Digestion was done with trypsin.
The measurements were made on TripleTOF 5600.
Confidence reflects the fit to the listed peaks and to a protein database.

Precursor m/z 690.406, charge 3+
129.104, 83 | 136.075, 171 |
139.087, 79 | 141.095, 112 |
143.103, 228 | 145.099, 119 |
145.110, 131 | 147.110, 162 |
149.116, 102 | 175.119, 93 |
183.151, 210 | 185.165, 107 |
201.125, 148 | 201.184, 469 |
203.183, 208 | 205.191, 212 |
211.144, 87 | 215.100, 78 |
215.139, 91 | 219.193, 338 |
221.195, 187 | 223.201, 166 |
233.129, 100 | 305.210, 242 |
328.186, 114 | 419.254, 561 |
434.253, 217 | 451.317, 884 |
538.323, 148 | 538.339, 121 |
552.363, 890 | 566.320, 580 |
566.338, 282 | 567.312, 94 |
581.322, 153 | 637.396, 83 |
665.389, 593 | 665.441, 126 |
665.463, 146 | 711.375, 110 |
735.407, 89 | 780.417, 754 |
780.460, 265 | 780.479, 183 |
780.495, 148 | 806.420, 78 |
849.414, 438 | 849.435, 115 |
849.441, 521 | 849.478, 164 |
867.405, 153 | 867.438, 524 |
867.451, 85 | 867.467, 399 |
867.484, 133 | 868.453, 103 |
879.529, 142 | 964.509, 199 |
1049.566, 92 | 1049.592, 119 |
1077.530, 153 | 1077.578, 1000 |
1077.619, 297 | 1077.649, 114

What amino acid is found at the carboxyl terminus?
Lysine, symbol K.

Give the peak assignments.
y1+ = 451.32, y2+ = 552.36, y3+ = 665.44, y4+ = 780.48, y5+ = 879.53, b1+ = 419.25, b2+ = 566.32, b3+ = 665.39, b4+ = 780.42, b5+ = 867.45, b6+ = 964.51, b7+ = 1077.58, b5-H2O+ = 849.44, a2+ = 538.32, a3+ = 637.40, a7+ = 1049.59, internal-PI = 211.14, internal-VD = 215.10, internal-IT = 215.14, internal-IVD = 328.19, intact tag = 305.21

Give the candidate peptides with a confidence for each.
[iTRAQ8plex]-NFVDSPIIVDITK[iTRAQ8plex], 99%